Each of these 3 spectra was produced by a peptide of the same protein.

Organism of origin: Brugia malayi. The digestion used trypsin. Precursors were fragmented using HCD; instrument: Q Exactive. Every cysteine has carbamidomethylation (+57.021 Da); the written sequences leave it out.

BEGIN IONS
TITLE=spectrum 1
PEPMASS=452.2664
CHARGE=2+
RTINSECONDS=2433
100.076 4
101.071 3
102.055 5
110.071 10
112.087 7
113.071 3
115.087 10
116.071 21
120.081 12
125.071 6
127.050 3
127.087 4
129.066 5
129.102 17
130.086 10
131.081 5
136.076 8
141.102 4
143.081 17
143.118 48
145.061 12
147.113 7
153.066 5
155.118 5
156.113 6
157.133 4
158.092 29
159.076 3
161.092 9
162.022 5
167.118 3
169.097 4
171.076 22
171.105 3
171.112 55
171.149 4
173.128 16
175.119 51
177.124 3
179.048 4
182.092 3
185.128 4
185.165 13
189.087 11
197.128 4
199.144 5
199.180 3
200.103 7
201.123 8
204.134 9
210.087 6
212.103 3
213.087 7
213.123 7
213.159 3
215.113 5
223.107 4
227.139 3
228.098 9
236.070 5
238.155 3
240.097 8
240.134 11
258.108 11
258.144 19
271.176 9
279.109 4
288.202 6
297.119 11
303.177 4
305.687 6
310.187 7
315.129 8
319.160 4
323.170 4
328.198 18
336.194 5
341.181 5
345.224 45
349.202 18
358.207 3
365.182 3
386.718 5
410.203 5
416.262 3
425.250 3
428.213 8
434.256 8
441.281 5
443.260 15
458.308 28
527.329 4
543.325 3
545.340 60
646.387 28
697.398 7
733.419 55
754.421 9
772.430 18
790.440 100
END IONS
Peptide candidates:
  LGSTSIGIR - firm
Marked peaks: 175.119 [y1 +R], 288.202 [y2 +I], 345.224 [y3 +G], 458.308 [y4 +I], 545.340 [y5 +S], 646.387 [y6 +T], 733.419 [y7 +S], 790.440 [y8 +G], 171.112 [b2 +LG], 258.144 [b3 +S], 158.092 [y1-NH3], 271.176 [y2-NH3], 328.198 [y3-NH3], 441.281 [y4-NH3], 527.329 [y5-H2O], 358.207 [y7-H2O++], 772.430 [y8-H2O], 386.718 [y8-H2O++], 240.134 [b3-H2O], 341.181 [b4-H2O], 428.213 [b5-H2O], 143.118 [a2], 443.260 [precursor-H2O++], 127.050 [internal-GS-H2O], 145.061 [internal-GS], 161.092 [internal-ST-CO], 171.076 [internal-ST-H2O], 173.128 [internal-SI-CO], 189.087 [internal-ST], 201.123 [internal-SI], 112.087 [imm(R-NH3)]

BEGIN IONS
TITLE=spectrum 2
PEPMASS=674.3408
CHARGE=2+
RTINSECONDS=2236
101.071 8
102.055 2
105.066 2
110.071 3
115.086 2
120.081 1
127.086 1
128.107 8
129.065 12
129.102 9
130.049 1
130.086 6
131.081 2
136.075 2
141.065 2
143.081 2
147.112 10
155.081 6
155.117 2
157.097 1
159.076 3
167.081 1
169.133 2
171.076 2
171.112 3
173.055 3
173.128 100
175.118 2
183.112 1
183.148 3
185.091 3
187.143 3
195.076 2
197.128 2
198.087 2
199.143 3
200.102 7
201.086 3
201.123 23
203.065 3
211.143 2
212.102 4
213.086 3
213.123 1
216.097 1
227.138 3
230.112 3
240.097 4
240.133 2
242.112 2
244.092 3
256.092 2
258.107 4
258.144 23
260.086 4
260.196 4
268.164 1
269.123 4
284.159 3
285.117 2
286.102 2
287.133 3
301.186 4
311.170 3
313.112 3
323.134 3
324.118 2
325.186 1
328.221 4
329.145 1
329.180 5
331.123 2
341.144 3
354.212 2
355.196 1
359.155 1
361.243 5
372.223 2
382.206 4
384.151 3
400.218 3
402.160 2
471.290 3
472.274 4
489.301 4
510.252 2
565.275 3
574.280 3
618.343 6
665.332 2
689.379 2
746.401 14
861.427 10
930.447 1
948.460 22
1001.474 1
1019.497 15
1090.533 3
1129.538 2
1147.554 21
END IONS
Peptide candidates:
  SIGAASDGAEQTLK - firm
Marked peaks: 147.112 [y1 +K], 260.196 [y2 +L], 361.243 [y3 +T], 489.301 [y4 +Q], 618.343 [y5 +E], 689.379 [y6 +A], 746.401 [y7 +G], 861.427 [y8 +D], 948.460 [y9 +S], 1019.497 [y10 +A], 510.252 [y10++], 1090.533 [y11 +A], 1147.554 [y12 +G], 574.280 [y12++], 201.123 [b2 +SI], 258.144 [b3 +G], 329.180 [b4 +A], 400.218 [b5 +A], 129.102 [y1-H2O], 130.086 [y1-NH3], 471.290 [y4-H2O], 472.274 [y4-NH3], 930.447 [y9-H2O], 1129.538 [y12-H2O], 565.275 [y12-H2O++], 183.112 [b2-H2O], 240.133 [b3-H2O], 311.170 [b4-H2O], 382.206 [b5-H2O], 173.128 [a2], 301.186 [a4], 372.223 [a5], 665.332 [precursor-H2O++], 115.086 [internal-AA-CO], 129.065 [internal-GA], 131.081 [internal-AS-CO], 141.065 [internal-AS-H2O], 143.081 [internal-AA], 159.076 [internal-AS], 171.112 [internal-IG], 173.055 [internal-DG], 200.102 [internal-GAA], 201.086 [internal-AE], 203.065 [internal-SD], 212.102 [internal-QT-H2O], 230.112 [internal-QT], 240.097 [internal-EQ-H2O], 244.092 [internal-DGA], 258.107 [internal-EQ], 260.086 [internal-SDG], 287.133 [internal-GAAS], 329.145 [internal-AEQ], 331.123 [internal-ASDG], 341.144 [internal-EQT-H2O], 359.155 [internal-EQT], 101.071 [imm(Q)], 102.055 [imm(E)]

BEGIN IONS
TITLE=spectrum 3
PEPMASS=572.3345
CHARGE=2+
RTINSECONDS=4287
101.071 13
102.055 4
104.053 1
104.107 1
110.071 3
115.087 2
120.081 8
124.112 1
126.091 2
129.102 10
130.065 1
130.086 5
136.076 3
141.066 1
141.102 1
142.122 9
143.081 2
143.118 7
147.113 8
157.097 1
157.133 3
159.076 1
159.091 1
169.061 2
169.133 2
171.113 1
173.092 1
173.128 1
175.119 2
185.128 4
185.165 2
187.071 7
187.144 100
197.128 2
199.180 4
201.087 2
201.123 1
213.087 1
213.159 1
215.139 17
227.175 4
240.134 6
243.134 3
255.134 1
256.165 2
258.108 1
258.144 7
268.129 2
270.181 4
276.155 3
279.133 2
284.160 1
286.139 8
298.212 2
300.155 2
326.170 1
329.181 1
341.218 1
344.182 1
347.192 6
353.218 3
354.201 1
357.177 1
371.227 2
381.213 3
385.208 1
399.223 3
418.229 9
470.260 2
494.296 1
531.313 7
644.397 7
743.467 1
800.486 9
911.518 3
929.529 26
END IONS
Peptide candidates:
  TIEGVILAAEK - firm
Marked peaks: 147.113 [y1 +K], 276.155 [y2 +E], 347.192 [y3 +A], 418.229 [y4 +A], 531.313 [y5 +L], 644.397 [y6 +I], 743.467 [y7 +V], 800.486 [y8 +G], 929.529 [y9 +E], 215.139 [b2 +TI], 344.182 [b3 +E], 129.102 [y1-H2O], 130.086 [y1-NH3], 258.144 [y2-H2O], 329.181 [y3-H2O], 911.518 [y9-H2O], 197.128 [b2-H2O], 326.170 [b3-H2O], 187.144 [a2], 115.087 [internal-AA-CO], 143.081 [internal-AA], 157.097 [internal-GV], 157.133 [internal-LA-CO], 159.076 [internal-EG-CO], 169.061 [internal-EG-H2O], 173.092 [internal-AE-CO], 185.128 [internal-LA], 185.165 [internal-VI-CO], 187.071 [internal-EG], 199.180 [internal-IL-CO], 201.087 [internal-AE], 213.159 [internal-VI], 227.175 [internal-IL], 243.134 [internal-IE], 256.165 [internal-LAA], 268.129 [internal-EGV-H2O], 270.181 [internal-GVI], 286.139 [internal-EGV], 298.212 [internal-ILA], 300.155 [internal-IEG], 385.208 [internal-LAAE], 399.223 [internal-IEGV], 102.055 [imm(E)]

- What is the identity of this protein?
  Proteasome subunit alpha type (bma-pas-5, A0A0K0IYH9).

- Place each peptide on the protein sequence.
  LGSTSIGIR (33-41), TIEGVILAAEK (42-52), SIGAASDGAEQTLK (168-181).

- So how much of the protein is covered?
  A total of 34 of 248 residues (14%).